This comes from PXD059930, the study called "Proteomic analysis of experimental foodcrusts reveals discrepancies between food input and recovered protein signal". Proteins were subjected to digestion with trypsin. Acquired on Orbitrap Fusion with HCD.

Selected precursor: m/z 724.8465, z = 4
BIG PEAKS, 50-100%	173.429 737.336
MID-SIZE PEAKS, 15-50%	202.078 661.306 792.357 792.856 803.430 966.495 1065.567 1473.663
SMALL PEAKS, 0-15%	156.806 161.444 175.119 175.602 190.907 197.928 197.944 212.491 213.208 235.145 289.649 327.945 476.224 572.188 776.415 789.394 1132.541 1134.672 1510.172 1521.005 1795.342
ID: KLEFDGLYVTEQPEDDDIKGQWDR, probability 0.90
Theoretical neutral mass: 2895.3563 Da
Precursor error: +0.2 ppm
Explained intensity: 59%
Bonds covered: 9 of 23
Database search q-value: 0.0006
Protein match: Ryanodine receptor 1 (ryr1b, A0ABM3FC04)
Protein positions: 4743-4766
Organism: Salmo salar
Ions assigned: 175.119 is y1, 476.224 is y3, 572.188 is int(PEDDD), 661.306 is y5, 737.336 is y12++, 789.394 is y6, 792.357 is y13-H2O++, 792.856 is y13-NH3++, 803.430 is b7, 966.495 is b8, 1065.567 is b9, 1132.541 is y9, 1473.663 is y12